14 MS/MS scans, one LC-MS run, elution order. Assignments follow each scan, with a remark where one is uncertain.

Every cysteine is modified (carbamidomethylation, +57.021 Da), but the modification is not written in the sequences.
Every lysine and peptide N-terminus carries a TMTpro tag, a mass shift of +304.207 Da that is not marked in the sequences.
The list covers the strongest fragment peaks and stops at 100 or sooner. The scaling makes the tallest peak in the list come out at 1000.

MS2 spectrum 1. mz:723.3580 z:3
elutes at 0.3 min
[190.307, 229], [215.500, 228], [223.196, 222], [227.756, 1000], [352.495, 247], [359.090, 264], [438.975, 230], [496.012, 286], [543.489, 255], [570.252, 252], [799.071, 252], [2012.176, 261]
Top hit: not identified

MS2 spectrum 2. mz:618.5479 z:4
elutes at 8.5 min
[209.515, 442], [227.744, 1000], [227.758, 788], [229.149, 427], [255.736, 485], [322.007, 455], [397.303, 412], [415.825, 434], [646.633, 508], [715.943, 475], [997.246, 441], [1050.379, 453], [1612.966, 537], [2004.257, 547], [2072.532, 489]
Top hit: unknown

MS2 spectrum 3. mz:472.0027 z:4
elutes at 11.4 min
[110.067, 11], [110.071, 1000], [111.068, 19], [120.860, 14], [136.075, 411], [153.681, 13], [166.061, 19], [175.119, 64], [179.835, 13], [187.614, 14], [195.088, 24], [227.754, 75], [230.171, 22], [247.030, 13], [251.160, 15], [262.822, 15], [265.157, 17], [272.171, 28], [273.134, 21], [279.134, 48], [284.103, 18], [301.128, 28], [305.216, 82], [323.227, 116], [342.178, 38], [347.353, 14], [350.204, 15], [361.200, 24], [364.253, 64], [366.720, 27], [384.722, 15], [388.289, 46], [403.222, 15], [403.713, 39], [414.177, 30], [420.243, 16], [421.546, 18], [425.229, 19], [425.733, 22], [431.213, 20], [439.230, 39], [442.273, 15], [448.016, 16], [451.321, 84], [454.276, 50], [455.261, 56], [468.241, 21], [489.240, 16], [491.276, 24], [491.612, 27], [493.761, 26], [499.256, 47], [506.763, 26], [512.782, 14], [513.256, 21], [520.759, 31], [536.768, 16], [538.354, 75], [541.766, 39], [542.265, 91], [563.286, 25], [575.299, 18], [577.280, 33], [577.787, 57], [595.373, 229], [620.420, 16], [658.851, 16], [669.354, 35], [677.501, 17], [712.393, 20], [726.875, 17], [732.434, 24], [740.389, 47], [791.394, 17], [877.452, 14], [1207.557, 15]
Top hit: no peptide assigned

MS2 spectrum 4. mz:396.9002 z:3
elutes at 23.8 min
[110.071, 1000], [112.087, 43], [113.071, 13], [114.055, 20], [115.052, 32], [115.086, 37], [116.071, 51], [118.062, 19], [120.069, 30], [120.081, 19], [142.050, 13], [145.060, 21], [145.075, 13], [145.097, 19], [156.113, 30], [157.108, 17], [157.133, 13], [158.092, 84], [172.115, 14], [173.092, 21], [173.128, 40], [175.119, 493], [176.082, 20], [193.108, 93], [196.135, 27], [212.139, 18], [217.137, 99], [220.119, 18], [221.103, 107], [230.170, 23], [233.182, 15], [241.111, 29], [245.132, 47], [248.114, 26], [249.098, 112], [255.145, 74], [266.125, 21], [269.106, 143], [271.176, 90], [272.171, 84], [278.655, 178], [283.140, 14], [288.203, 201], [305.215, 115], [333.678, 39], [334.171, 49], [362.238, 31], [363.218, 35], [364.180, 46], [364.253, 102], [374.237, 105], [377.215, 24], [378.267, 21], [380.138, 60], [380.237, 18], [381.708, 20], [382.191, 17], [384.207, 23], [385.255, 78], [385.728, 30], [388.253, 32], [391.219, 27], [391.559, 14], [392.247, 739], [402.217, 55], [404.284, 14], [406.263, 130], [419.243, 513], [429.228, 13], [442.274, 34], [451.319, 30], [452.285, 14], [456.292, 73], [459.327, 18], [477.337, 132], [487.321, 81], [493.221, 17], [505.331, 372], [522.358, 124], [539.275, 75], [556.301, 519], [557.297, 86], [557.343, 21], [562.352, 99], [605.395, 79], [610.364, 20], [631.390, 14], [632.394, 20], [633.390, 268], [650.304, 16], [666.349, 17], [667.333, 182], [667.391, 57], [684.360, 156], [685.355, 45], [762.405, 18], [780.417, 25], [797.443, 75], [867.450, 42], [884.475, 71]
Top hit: SIQHFPR, 75%
Peak labels:
mz,ion
110.071,immonium H
392.247,b1
556.301,y4
419.243,y3
175.119,y1
505.331,b2
633.390,b3
667.333,y5-NH3
278.655,y4++
684.360,y5
477.337,a2
305.215,whole tag
364.253,a1
272.171,y2
158.092,y1-NH3
487.321,b2-H2O
605.395,a3
797.443,y6
539.275,y4-NH3
255.145,y2-NH3
402.217,y3-NH3
334.171,y5-NH3++
112.087,immonium R-NH3
385.728,b4++
391.219,prec-NH3+++
780.417,y6-NH3
377.215,b4-NH3++
266.125,internal-QH
120.081,immonium F
157.108,y1-H2O
382.191,internal-HFP

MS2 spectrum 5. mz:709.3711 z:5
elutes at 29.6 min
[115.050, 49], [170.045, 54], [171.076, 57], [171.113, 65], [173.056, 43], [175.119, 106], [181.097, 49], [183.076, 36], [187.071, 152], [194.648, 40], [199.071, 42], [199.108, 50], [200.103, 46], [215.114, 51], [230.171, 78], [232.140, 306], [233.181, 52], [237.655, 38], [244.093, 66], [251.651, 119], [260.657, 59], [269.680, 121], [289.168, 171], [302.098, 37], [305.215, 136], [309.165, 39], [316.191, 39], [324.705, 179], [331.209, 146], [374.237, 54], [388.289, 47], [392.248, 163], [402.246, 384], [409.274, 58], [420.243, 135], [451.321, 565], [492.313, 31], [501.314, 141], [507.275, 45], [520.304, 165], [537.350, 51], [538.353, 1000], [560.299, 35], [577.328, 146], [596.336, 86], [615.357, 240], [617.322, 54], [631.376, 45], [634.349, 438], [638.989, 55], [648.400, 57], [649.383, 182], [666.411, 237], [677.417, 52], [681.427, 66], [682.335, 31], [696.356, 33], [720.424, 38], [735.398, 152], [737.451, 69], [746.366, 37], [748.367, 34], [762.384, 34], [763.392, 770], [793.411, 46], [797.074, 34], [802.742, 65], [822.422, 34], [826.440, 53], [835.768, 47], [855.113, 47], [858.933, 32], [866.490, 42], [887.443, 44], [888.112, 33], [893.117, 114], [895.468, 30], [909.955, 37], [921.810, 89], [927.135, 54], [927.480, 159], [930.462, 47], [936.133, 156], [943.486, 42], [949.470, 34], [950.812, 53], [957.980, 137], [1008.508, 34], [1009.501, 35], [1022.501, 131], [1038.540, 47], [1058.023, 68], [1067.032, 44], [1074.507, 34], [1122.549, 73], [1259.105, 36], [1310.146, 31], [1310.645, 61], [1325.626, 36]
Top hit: none found

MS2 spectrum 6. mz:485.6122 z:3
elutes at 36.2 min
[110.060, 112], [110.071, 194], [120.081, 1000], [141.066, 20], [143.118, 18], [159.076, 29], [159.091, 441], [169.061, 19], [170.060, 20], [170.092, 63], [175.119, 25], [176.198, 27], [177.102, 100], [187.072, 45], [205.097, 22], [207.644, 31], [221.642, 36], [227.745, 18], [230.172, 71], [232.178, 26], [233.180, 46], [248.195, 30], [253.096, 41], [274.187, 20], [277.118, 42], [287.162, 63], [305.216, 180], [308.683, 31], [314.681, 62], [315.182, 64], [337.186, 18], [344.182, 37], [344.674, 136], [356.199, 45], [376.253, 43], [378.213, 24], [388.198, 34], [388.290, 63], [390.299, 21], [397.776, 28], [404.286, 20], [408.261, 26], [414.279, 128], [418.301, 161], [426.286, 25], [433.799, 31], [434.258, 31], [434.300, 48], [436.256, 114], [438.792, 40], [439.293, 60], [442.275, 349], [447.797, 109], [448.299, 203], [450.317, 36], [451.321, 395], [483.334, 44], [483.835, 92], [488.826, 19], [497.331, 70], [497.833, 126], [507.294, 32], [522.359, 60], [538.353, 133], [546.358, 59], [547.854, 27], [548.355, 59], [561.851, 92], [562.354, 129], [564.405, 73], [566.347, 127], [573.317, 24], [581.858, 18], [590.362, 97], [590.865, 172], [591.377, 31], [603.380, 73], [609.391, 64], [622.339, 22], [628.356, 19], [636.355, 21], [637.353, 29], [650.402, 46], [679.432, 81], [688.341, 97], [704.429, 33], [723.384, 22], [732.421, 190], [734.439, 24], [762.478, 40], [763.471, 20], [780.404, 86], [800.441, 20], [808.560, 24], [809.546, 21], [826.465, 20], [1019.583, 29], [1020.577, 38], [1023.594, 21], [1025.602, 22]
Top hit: unknown

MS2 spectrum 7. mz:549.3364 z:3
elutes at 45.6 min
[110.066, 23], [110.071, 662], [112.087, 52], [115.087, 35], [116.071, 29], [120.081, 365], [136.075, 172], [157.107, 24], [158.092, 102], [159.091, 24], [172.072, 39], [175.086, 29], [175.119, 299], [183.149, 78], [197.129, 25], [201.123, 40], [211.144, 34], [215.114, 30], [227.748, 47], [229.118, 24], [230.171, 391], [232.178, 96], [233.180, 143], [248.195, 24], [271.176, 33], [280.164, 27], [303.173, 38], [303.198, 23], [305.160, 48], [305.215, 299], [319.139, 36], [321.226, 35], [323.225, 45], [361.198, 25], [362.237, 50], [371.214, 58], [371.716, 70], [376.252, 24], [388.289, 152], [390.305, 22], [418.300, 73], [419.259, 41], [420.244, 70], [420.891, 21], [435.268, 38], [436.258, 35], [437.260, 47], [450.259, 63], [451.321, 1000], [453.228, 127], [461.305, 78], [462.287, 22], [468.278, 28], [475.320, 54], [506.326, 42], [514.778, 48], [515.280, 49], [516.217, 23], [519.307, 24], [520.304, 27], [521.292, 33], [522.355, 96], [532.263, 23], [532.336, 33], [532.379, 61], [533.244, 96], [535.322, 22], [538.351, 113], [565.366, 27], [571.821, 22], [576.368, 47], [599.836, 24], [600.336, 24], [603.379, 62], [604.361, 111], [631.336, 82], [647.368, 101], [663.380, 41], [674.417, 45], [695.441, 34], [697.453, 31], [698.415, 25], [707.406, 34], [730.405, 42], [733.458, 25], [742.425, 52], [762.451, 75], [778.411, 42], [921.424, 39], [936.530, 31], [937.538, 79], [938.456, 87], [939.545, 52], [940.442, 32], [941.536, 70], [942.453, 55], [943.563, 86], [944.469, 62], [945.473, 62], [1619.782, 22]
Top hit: unassigned

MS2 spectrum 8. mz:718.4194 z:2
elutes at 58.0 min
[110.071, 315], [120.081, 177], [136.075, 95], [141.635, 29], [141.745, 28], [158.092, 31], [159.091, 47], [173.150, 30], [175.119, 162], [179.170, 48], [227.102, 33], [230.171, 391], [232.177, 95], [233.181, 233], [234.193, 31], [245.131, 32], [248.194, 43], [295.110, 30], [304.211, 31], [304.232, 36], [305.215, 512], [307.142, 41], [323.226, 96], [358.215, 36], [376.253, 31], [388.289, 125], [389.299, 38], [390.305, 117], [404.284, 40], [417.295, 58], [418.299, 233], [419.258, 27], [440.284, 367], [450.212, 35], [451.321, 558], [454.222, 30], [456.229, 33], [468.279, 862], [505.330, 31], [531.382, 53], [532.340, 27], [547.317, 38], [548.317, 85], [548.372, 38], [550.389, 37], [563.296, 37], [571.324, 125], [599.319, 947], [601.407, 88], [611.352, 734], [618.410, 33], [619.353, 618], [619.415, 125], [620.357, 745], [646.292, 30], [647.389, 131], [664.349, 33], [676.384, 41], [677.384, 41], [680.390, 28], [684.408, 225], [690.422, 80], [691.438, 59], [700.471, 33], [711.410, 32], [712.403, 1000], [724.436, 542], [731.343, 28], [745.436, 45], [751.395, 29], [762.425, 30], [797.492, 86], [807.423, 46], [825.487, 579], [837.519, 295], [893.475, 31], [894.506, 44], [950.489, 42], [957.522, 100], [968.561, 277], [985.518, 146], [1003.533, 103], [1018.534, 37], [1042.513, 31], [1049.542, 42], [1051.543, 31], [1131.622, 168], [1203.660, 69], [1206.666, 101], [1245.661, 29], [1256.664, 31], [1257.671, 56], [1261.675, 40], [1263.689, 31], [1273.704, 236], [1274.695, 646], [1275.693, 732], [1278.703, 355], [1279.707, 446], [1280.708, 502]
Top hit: LSGEAMGVVLR, 75%
Peak labels:
mz,ion
305.215,whole tag
418.299,b1
175.119,y1
390.305,a1
745.436,y7
950.489,b7
1049.542,b8
1018.534,y10
505.330,b2
893.475,b6
158.092,y1-NH3
762.425,b5

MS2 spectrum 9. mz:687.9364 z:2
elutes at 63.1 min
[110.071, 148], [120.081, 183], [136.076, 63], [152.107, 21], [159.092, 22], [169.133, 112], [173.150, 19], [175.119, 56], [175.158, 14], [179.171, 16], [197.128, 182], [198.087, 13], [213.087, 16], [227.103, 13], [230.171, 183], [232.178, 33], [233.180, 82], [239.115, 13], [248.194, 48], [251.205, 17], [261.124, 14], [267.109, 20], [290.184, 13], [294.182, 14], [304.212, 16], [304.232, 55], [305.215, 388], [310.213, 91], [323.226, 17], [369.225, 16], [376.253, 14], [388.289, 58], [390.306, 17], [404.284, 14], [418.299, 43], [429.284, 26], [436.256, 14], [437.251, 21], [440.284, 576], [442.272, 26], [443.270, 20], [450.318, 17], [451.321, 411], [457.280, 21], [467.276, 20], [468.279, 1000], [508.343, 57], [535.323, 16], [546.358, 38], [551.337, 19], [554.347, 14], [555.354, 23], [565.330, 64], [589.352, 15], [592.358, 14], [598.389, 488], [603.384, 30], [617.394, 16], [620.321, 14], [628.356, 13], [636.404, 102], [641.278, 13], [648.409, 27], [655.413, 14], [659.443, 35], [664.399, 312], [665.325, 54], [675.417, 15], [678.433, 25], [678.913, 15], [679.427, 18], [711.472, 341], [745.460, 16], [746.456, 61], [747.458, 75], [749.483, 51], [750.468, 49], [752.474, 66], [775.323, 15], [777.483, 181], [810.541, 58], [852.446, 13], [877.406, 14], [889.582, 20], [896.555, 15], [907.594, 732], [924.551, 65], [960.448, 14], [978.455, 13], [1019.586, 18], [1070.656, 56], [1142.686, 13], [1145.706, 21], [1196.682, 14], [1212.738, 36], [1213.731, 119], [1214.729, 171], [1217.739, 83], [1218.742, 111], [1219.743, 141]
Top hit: HLRVPRHR, 40%
Peak labels:
mz,ion
468.279,y3
305.215,whole tag
664.399,y5
110.071,immonium H
565.330,y4
175.119,y1
442.272,b1
555.354,b2
592.358,b7-NH3++

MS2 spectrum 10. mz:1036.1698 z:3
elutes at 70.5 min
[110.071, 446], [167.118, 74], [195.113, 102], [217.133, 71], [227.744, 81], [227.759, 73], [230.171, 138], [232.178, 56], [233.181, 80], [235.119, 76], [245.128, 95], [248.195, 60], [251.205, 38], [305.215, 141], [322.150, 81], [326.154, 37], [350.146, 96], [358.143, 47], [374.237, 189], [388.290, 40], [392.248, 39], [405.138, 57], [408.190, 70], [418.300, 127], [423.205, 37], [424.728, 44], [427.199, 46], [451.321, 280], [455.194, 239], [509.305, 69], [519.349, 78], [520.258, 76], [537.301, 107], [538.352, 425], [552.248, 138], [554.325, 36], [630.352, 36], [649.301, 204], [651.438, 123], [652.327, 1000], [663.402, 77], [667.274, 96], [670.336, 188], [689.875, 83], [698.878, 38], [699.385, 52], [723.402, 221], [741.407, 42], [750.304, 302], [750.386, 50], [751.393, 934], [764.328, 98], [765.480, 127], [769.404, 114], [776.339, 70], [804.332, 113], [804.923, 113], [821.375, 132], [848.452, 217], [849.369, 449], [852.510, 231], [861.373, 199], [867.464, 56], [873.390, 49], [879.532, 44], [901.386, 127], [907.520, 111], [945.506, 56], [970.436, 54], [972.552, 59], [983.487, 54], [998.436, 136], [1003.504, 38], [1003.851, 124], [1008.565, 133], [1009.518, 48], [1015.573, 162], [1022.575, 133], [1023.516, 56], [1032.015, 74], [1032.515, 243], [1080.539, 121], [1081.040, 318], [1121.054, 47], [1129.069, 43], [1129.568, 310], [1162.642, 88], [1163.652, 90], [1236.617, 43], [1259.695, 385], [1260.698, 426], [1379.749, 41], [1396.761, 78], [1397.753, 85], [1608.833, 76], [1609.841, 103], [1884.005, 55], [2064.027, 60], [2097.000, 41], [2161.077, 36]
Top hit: no peptide assigned

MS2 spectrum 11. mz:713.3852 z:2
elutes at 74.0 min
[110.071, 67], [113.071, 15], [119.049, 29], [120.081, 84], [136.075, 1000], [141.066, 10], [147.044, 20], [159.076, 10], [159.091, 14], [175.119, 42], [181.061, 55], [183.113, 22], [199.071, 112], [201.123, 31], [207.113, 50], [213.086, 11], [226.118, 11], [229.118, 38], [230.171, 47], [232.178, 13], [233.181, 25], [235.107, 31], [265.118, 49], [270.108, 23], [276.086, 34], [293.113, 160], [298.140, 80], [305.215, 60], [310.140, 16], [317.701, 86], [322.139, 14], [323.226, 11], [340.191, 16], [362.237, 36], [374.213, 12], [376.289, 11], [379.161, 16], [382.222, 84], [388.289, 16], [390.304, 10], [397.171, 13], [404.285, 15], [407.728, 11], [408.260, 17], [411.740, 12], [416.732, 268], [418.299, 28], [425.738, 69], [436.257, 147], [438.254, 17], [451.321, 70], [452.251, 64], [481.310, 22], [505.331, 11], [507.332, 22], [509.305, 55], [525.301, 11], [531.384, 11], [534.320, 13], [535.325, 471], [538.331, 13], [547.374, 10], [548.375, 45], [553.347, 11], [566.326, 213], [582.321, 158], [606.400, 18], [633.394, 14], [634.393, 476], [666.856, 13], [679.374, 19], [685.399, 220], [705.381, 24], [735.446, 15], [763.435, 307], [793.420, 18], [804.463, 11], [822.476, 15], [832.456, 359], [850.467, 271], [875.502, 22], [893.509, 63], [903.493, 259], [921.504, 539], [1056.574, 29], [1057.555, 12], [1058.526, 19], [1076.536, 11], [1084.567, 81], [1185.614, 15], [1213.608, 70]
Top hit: no confident match

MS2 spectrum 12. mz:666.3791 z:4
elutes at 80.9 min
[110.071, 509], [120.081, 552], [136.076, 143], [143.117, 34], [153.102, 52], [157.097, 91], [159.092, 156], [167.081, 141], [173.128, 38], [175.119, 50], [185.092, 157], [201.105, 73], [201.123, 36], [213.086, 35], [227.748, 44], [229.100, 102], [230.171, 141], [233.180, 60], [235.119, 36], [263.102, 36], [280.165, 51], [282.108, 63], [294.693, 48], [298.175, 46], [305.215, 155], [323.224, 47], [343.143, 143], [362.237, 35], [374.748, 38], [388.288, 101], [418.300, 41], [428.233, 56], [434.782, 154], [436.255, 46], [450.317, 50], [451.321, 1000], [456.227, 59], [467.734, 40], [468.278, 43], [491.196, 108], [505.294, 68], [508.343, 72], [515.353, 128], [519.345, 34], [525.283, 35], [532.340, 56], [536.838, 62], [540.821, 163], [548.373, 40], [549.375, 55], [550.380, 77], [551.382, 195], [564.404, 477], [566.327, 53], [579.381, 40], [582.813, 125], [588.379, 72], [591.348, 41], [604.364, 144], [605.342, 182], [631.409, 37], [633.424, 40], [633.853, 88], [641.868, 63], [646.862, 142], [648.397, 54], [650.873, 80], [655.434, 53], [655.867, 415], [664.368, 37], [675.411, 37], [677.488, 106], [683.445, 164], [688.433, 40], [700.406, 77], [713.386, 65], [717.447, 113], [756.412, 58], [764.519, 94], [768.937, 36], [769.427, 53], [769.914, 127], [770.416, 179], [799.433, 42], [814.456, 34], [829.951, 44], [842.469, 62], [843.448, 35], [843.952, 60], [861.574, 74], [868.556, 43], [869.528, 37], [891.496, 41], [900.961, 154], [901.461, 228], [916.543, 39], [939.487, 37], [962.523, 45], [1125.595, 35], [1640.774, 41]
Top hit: unknown

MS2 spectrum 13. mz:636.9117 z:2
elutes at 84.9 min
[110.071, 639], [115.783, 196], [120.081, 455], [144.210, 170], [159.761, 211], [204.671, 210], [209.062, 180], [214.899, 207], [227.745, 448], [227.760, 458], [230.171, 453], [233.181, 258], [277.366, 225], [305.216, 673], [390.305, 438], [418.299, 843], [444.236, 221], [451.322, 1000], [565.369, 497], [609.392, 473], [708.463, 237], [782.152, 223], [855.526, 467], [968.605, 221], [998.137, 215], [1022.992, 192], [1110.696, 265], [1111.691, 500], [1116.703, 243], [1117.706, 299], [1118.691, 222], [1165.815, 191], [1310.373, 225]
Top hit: no peptide assigned

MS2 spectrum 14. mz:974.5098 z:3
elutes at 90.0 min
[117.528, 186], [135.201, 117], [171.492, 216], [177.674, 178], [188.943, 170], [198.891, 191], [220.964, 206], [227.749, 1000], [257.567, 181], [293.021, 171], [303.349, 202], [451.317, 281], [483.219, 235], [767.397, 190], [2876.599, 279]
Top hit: unknown

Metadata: Origin (species): Homo sapiens. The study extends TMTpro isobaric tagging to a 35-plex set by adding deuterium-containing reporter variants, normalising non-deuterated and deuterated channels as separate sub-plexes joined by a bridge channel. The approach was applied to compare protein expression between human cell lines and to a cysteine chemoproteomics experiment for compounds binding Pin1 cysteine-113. Sample conditions: material: cells. Digestion enzyme: trypsin. Peptide fragmentation: HCD.